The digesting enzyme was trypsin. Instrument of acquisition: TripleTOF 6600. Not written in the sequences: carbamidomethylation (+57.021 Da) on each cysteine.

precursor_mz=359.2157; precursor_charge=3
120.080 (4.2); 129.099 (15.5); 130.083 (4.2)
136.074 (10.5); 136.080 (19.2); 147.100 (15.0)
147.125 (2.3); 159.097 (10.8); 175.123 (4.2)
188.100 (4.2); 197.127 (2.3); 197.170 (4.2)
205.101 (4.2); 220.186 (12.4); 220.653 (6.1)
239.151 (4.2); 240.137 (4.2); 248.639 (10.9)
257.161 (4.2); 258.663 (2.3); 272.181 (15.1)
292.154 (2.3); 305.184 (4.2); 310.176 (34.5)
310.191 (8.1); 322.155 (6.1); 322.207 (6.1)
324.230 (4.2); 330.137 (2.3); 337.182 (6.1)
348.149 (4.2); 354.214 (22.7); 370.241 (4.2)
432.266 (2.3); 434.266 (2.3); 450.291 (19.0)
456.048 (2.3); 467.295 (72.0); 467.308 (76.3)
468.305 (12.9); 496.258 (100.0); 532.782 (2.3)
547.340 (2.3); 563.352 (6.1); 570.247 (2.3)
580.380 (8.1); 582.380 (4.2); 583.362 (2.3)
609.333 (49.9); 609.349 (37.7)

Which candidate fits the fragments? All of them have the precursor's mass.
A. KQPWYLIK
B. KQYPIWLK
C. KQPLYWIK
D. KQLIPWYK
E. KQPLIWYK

E

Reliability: confident
Peak labels:
  310.18 y2
  496.26 y3
  248.64 y3²⁺
  609.33 y4
  257.16 b2
  354.21 b3
  467.30 b4
  580.38 b5
  130.08 y1-NH3
  239.15 b2-H2O
  240.14 b2-NH3
  120.08 b2-H2O²⁺
  337.18 b3-NH3
  563.35 b5-NH3
  324.23 internal PLI
  136.07 immonium Y
  468.31 b4 iso1